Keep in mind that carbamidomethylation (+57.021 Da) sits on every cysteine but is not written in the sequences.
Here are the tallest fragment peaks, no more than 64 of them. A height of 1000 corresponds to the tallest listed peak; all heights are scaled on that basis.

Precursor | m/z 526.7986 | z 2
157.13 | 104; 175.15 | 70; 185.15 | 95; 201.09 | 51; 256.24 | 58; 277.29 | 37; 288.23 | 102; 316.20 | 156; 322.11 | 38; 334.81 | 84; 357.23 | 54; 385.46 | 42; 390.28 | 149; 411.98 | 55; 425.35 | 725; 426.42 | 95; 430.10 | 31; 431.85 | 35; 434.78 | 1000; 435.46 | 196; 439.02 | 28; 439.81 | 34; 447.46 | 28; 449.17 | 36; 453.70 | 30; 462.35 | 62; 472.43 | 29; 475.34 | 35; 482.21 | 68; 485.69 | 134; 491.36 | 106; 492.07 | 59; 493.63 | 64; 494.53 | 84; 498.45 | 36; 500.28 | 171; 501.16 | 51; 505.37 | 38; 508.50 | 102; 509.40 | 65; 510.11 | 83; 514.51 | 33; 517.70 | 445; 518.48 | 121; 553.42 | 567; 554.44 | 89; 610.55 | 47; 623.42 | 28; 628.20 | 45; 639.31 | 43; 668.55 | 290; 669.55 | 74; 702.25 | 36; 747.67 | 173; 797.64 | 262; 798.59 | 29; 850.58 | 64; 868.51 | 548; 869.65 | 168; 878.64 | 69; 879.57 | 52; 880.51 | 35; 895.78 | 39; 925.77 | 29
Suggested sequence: AIAEDKHLR
Certainty: high
Modified residues: none; Elemental formula: C45H77N15O14; Matched intensity: 70%; Cleavages seen: 8 of 8; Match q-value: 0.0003; Measured neutral mass: 1051.583 Da; Order not shown by the fragments: none
Labelled peaks:
y7 2+: 434.78
y3: 425.35
y4: 553.42
y7: 868.51
p-H2O 2+: 517.70
y5: 668.55
y6: 797.64
b5: 500.28
y7 M+1: 869.65
y6-H2O 2+: 390.28
y8 2+: 491.36
y1-H2O or a2: 157.13
y2: 288.23
y3 M+1: 426.42
b2: 185.15
y4 M+1: 554.44
y5 2+: 334.81
y5 M+1: 669.55
y1: 175.15
b8: 878.64
b3: 256.24
a4: 357.23
b5 M+1: 501.16
y4 2+: 277.29
y6 M+1: 798.59

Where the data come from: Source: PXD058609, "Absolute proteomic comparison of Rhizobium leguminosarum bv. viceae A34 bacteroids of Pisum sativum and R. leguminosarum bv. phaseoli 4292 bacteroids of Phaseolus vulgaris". Conditions of this sample: material: root nodule bacteroids. Enzyme: trypsin. Peptides were fragmented with CID and the spectra were recorded on LTQ Orbitrap. Low-resolution MS/MS; allow 0.5 m/z on fragment masses.